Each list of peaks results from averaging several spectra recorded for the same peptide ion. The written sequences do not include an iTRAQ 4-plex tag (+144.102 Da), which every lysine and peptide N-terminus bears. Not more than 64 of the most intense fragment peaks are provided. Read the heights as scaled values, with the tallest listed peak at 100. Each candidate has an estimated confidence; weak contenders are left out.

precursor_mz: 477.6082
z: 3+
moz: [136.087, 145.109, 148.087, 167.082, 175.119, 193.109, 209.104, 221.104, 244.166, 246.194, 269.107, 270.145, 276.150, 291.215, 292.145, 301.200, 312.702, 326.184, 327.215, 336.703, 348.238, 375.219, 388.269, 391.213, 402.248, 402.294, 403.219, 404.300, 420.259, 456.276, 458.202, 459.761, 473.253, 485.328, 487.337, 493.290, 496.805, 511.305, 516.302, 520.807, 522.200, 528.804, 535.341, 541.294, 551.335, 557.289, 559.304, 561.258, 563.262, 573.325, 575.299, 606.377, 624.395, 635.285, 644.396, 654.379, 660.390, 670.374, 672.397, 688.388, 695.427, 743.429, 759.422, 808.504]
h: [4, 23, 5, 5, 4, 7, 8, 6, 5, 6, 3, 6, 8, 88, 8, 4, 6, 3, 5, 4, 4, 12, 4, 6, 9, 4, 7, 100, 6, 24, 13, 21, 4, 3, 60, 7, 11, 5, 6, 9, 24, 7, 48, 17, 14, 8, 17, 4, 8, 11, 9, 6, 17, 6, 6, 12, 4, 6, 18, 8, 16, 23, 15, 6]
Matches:
- M(ox)VPSIAHMLK: 0.75
- MVPSIAHM(ox)LK: 0.20
The fragments leave the site open.
Assigned peaks for the first candidate: 145.109 = intact tag, 209.104 = int AH, 269.107 = int HM, 291.215 = y1, 292.145 = b1, 327.215 = b2-CH4SO, 336.703 = y4 2+, 391.213 = b2, 404.300 = y2, 456.276 = parent-CH4SO 3+, 511.305 = b4-CH4SO, 520.807 = y8 2+, 535.341 = y3, 557.289 = b4-H2O, 575.299 = b4, 654.379 = y4-H2O, 660.390 = a5, 670.374 = b5-H2O, 672.397 = y4, 688.388 = b5, 695.427 = b6-CH4SO, 759.422 = b6

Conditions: Organism: Plasmodium falciparum. MS/MS fragmentation: HCD.